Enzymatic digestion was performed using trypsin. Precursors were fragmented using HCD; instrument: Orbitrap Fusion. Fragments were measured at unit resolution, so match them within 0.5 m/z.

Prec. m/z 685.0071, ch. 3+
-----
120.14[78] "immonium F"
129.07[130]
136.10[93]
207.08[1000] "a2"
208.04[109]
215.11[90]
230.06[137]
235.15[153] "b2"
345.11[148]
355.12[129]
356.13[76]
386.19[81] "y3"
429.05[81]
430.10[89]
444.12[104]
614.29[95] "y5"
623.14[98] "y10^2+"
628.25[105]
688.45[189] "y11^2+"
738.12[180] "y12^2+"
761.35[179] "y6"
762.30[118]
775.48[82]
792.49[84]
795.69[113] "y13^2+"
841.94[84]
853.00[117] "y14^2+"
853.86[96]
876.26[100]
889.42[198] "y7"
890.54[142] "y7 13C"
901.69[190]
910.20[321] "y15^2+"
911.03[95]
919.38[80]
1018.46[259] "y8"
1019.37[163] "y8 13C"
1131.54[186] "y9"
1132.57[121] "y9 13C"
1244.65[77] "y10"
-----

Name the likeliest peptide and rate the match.
SFNDDVMLIEKFVENPR 99%